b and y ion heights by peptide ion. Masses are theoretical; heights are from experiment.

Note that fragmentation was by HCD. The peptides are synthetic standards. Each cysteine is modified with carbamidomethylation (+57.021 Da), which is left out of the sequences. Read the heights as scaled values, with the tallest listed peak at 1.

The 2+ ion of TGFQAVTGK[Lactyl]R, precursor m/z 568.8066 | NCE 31
'159.08': 0.419 (b2+)
'175.12': 0.690 (y1+)
'306.14': 0.299 (b3+)
'375.24': 0.185 (y2+)
'432.26': 0.222 (y3+)
'434.20': 0.142 (b4+)
'489.77': 0.057 (y8++)
'505.24': 0.093 (b5+)
'533.30': 0.902 (y4+)
'604.31': 0.148 (b6+)
'632.37': 0.695 (y5+)
'703.41': 1.000 (y6+)
'705.36': 0.013 (b7+)
'762.38': 0.005 (b8+)
'831.47': 0.256 (y7+)
'978.54': 0.088 (y8+)
'1035.56': 0.069 (y9+)

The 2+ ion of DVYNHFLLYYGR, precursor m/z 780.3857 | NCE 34
'175.12': 0.733 (y1+)
'215.10': 0.297 (b2+)
'232.14': 0.191 (y2+)
'378.17': 0.061 (b3+)
'395.20': 0.169 (y3+)
'492.21': 0.067 (b4+)
'534.78': 0.186 (y8++)
'558.27': 0.419 (y4+)
'629.27': 0.192 (b5+)
'664.82': 0.077 (b10++)
'671.35': 0.435 (y5+)
'673.34': 0.066 (y10++)
'776.34': 0.165 (b6+)
'784.44': 0.742 (y6+)
'889.42': 0.102 (b7+)
'931.50': 1.000 (y7+)
'1002.50': 0.069 (b8+)
'1068.56': 0.444 (y8+)
'1165.57': 0.077 (b9+)
'1182.61': 0.345 (y9+)
'1345.67': 0.202 (y10+)

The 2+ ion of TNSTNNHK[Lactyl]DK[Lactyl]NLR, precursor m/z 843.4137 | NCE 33
'175.12': 0.325 (y1+)
'216.10': 0.398 (b2+)
'602.36': 1.000 (y4+)
'717.39': 0.867 (y5+)
'917.51': 0.542 (y6+)
'1054.56': 0.767 (y7+)
'1282.65': 0.457 (y9+)

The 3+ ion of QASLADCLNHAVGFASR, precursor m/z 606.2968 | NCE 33
'175.12': 0.216 (y1+)
'200.10': 0.202 (b2+)
'262.15': 0.050 (y2+)
'287.14': 0.056 (b3+)
'333.19': 0.172 (y3+)
'400.22': 0.027 (b4+)
'422.72': 0.260 (y8++)
'479.75': 0.112 (y9++)
'480.26': 0.112 (y4+)
'536.29': 0.073 (y10++)
'537.28': 0.863 (y5+)
'616.30': 0.445 (y11++)
'636.35': 0.870 (y6+)
'673.82': 0.568 (y12++)
'707.38': 1.000 (y7+)
'709.34': 0.957 (y13++)
'765.88': 0.208 (y14++)
'809.39': 0.417 (y15++)
'844.44': 0.599 (y8+)
'844.91': 0.079 (y16++)
'958.49': 0.488 (y9+)
'1071.57': 0.114 (y10+)
'1231.60': 0.062 (y11+)
'1346.63': 0.075 (y12+)
'1417.66': 0.045 (y13+)

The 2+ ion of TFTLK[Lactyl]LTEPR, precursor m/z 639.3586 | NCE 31
'175.12': 1.000 (y1+)
'249.12': 0.430 (b2+)
'272.17': 0.748 (y2+)
'308.18': 0.011 (y5++)
'350.17': 0.192 (b3+)
'401.21': 0.126 (y3+)
'408.23': 0.080 (y6++)
'463.26': 0.055 (b4+)
'502.26': 0.424 (y4+)
'515.30': 0.030 (y8++)
'552.30': 0.051 (b9++)
'615.35': 0.775 (y5+)
'663.37': 0.050 (b5+)
'815.46': 0.665 (y6+)
'928.55': 0.283 (y7+)
'1029.59': 0.769 (y8+)

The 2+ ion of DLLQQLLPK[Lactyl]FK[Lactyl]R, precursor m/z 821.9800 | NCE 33
'175.12': 0.074 (y1+)
'229.12': 0.241 (b2+)
'342.20': 0.121 (b3+)
'375.24': 0.029 (y2+)
'470.26': 0.065 (b4+)
'522.30': 0.041 (y3+)
'598.32': 0.055 (b5+)
'711.40': 0.074 (b6+)
'722.42': 0.023 (y4+)
'819.47': 1.000 (y5+)
'932.56': 0.390 (y6+)
'1045.64': 0.302 (y7+)
'1173.70': 0.275 (y8+)
'1301.76': 0.122 (y9+)
'1414.84': 0.014 (y10+)

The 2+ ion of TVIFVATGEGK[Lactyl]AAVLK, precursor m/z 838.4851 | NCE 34
'147.11': 0.195 (y1+)
'201.12': 1.000 (b2+)
'260.20': 0.213 (y2+)
'314.21': 0.646 (b3+)
'359.27': 0.100 (y3+)
'430.30': 0.161 (y4+)
'461.28': 0.343 (b4+)
'501.34': 0.247 (y5+)
'560.34': 0.052 (b5+)
'758.48': 0.239 (y7+)
'887.52': 0.096 (y8+)
'944.54': 0.370 (y9+)
'1045.59': 0.488 (y10+)
'1116.63': 0.695 (y11+)
'1215.69': 0.289 (y12+)
'1362.76': 0.166 (y13+)

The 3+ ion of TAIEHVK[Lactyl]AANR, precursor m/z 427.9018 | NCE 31
'173.09': 0.536 (b2+)
'175.12': 0.604 (y1+)
'289.16': 0.070 (y2+)
'360.20': 0.158 (y3+)
'426.23': 0.037 (b7++)
'431.24': 0.261 (y4+)
'434.24': 1.000 (y7++)
'461.75': 0.033 (b8++)
'498.76': 0.305 (y8++)
'552.28': 0.038 (b5+)
'554.29': 0.032 (b10++)
'555.31': 0.646 (y9++)
'590.83': 0.379 (y10++)
'631.35': 0.626 (y5+)
'651.35': 0.002 (b6+)
'730.42': 0.400 (y6+)
'867.48': 0.169 (y7+)
'922.50': 0.007 (b8+)
'996.52': 0.096 (y8+)

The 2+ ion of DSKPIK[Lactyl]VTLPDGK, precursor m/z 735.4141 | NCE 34
'147.11': 0.171 (y1+)
'203.07': 0.052 (b2+)
'204.13': 0.487 (y2+)
'319.16': 0.099 (y3+)
'331.16': 0.056 (b3+)
'416.21': 1.000 (y4+)
'428.21': 0.036 (b4+)
'529.30': 0.167 (y5+)
'541.30': 0.029 (b5+)
'570.34': 0.281 (y10++)
'630.35': 0.347 (y6+)
'634.38': 0.113 (y11++)
'677.90': 0.053 (y12++)
'729.41': 0.259 (y7+)
'741.41': 0.082 (b6+)
'840.48': 0.056 (b7+)
'929.53': 0.265 (y8+)
'941.53': 0.052 (b8+)
'1042.61': 0.082 (y9+)
'1054.61': 0.074 (b9+)
'1139.67': 0.884 (y10+)
'1266.69': 0.045 (b11+)

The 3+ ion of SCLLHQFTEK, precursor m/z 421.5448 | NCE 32
'147.11': 0.527 (y1+)
'248.07': 0.444 (b2+)
'262.64': 0.002 (y4++)
'276.16': 0.182 (y2+)
'306.15': 0.046 (b5++)
'326.67': 0.024 (y5++)
'361.15': 0.139 (b3+)
'370.18': 0.025 (b6++)
'377.20': 0.136 (y3+)
'395.20': 1.000 (y6++)
'451.74': 0.512 (y7++)
'474.24': 0.030 (b4+)
'494.24': 0.002 (b8++)
'508.28': 0.504 (y8++)
'524.27': 0.231 (y4+)
'588.30': 0.317 (y9++)
'611.30': 0.027 (b5+)
'652.33': 0.379 (y5+)
'739.36': 0.019 (b6+)
'789.39': 0.367 (y6+)
'886.42': 0.004 (b7+)
'902.47': 0.116 (y7+)
'987.47': 0.005 (b8+)
'1015.56': 0.007 (y8+)

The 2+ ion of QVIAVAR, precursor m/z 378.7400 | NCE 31
'175.12': 0.572 (y1+)
'208.63': 0.020 (y4++)
'228.13': 0.145 (b2+)
'246.16': 0.352 (y2+)
'265.18': 0.044 (y5++)
'341.22': 0.031 (b3+)
'345.22': 0.275 (y3+)
'412.26': 0.010 (b4+)
'416.26': 0.827 (y4+)
'511.32': 0.011 (b5+)
'529.35': 1.000 (y5+)
'628.41': 0.052 (y6+)

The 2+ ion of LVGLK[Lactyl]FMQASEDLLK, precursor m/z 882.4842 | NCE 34
'147.11': 0.753 (y1+)
'213.16': 0.771 (b2+)
'260.20': 0.302 (y2+)
'270.18': 1.000 (b3+)
'373.28': 0.227 (y3+)
'488.31': 0.253 (y4+)
'617.35': 0.129 (y5+)
'691.36': 0.210 (y11++)
'704.38': 0.607 (y6+)
'775.42': 0.432 (y7+)
'776.41': 0.319 (y13++)
'903.48': 0.162 (y8+)
'1034.52': 0.295 (y9+)
'1060.59': 0.274 (b9+)
'1181.59': 0.459 (y10+)
'1381.70': 0.092 (y11+)